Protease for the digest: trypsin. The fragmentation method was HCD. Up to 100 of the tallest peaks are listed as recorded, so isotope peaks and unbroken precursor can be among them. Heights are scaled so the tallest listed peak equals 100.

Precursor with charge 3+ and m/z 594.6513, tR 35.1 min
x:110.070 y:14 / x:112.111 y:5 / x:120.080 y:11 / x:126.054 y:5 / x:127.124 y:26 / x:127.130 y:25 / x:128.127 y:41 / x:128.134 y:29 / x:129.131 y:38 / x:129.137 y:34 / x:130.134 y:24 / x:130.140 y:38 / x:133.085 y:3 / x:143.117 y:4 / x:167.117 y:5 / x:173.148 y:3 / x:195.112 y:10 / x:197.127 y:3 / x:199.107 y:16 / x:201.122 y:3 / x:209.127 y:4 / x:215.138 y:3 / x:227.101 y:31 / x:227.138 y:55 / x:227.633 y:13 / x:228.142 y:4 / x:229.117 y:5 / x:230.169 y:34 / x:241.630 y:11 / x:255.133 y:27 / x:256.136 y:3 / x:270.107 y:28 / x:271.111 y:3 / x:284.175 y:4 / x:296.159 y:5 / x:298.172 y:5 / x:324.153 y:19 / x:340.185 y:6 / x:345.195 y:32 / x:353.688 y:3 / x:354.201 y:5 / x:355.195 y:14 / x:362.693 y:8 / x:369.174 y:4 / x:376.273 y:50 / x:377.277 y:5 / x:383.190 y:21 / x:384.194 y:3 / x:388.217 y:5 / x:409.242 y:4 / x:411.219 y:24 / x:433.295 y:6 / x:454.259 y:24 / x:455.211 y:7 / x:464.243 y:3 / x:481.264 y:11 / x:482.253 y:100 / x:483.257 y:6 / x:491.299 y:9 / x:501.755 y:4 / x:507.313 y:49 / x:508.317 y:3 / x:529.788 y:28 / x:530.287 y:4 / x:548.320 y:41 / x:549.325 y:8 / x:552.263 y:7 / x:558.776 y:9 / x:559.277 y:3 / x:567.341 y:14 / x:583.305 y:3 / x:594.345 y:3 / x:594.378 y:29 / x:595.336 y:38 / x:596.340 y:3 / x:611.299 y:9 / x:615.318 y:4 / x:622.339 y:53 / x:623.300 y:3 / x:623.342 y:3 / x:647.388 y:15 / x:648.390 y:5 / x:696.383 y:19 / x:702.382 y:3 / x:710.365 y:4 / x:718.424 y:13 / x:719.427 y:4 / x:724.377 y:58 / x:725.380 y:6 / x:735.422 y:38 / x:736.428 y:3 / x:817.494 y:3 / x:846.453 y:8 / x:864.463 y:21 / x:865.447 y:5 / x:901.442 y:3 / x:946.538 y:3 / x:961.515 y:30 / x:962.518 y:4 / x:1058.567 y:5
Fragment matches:
376.27 y1 +K[+229.1629]
507.31 y2 +M
622.34 y3 +D
735.42 y4 +I
864.46 y5 +E
961.52 y6 +P
481.26 y6^2
1058.57 y7 +P
529.79 y7^2
345.20 b1 +[+229.1629]-D
482.25 b2 +H
241.63 b2^2
298.17 b3^2 +L
724.38 b4 +E
362.69 b4^2
411.22 b5^2 +P
846.45 y5-H2O
464.24 b2-H2O
353.69 b4-H2O^2
454.26 a2
567.34 a3
696.38 a4
167.12 int. PP-CO
195.11 int. PP
199.11 int. EP-CO
201.12 int. ID-CO
227.10 int. EP
229.12 int. ID
324.15 int. EPP
340.19 int. LEP
455.21 int. PEID
552.26 int. PPEID
110.07 imm H
230.17 tag ion
127.12 tag reporter
127.13 tag reporter
128.13 tag reporter
128.13 tag reporter
129.13 tag reporter
129.14 tag reporter
130.13 tag reporter
130.14 tag reporter
377.28 y1 isotope
483.26 b2 isotope
508.32 y2 isotope
530.29 y7^2 isotope
623.34 y3 isotope
725.38 b4 isotope
736.43 y4 isotope
962.52 y6 isotope
Proposed peptide: [+229.1629]-DHLEPPEIDMK[+229.1629]
Estimated probability: 0.99
Close rivals: -
Chemical formula: C73[13C]8H130N16[15N]2O24S | Monoisotopic mass: 1780.9435 Da | Mass error: -6.4 ppm | Explained intensity: 69% | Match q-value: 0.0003 | Neutral mass: 1780.932 Da | Residues the ladder does not order: none